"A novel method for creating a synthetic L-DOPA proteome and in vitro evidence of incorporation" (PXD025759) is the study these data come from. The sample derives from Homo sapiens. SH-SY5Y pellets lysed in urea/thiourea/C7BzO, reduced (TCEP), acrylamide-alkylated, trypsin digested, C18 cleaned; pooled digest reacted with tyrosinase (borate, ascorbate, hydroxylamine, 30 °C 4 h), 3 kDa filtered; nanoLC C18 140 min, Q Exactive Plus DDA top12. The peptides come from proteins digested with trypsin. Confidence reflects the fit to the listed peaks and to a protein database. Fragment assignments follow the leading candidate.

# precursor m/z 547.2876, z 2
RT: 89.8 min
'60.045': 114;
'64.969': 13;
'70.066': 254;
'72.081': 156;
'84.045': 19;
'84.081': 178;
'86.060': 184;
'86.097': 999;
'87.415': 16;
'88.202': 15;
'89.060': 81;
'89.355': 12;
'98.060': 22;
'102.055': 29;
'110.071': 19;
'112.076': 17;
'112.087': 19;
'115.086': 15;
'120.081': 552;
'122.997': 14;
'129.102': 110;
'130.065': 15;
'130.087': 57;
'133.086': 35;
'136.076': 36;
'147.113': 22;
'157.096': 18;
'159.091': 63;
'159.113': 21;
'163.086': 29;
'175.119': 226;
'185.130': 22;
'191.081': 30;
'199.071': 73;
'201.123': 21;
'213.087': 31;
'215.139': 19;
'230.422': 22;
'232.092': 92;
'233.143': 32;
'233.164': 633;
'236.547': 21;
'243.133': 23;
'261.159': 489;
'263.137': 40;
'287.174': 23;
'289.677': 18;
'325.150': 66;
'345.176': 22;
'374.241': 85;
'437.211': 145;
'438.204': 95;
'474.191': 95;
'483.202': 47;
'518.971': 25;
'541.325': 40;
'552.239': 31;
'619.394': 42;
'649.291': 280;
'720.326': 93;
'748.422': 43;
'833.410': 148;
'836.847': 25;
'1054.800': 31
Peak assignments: 70.066 -> P immonium, 86.097 -> L/I immonium, 112.087 -> R-NH3 immonium, 120.081 -> F immonium, 175.119 -> y1, 185.130 -> LA internal, 213.087 -> PD internal, 233.164 -> a2, 261.159 -> b2, 325.150 -> y5 2+, 374.241 -> b3, 437.211 -> y3, 552.239 -> y4, 649.291 -> y5, 720.326 -> y6, 833.410 -> y7
Possible sequences: {"LFLAPDFDR": 0.99}
Chemical formula: C52H76N12O14; Calculated mass: 1092.5604 Da; Precursor error: +0.2 ppm; Intensity explained: 65%; Cleavages seen: 6 of 8; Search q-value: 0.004; Protein match: Very-long-chain (3R)-3-hydroxyacyl-CoA dehydratase 3 (HACD3, Q9P035); Residues: 101-109; Neutral mass: 1092.561 Da